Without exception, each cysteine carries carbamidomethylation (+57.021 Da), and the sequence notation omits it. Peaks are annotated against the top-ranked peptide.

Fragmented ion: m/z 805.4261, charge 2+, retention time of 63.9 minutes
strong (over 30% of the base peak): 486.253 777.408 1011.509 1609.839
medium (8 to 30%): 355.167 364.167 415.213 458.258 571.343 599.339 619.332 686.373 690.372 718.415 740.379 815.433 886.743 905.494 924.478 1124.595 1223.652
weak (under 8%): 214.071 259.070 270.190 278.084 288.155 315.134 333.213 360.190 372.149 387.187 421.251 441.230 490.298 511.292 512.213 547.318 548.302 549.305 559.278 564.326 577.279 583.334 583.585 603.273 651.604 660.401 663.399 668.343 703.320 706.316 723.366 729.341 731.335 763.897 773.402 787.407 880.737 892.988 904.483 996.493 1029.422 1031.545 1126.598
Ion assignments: 333.213 y3, 548.302 y5, 619.332 y6, 690.372 y7, 777.408 y8, 924.478 y9, 1011.509 y10, 1124.595 y11, 1223.652 y12, 387.187 b4, 486.253 b5, 599.339 b6, 686.373 b7, 815.433 b8-H2O, 458.258 a5, 571.343 a6, 1609.839 precursor
Top candidate: LSADVISFSAAQSSVK 99%
Calculated monoisotopic mass: 1608.8359 Da; Backbone bonds with an ion: 9 of 15; Protein match: Aspartate carbamoyltransferase catalytic subunit (pyrB, A5FB79); Protein positions: 71-86; Taxon: Flavobacterium johnsoniae
Probable co-eluting peptide: EM[Oxidation]IWQGEGLGTLTR, 2+, precursor 803.90. Ions: 490.298 y4, 547.318 y5, 660.401 y6, 1031.545 y10

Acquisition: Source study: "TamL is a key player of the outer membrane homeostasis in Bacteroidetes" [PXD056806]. Species: Flavobacterium johnsoniae. Proteins were cut into peptides with trypsin. The mass spectrometer used for acquisition was timsTOF Pro.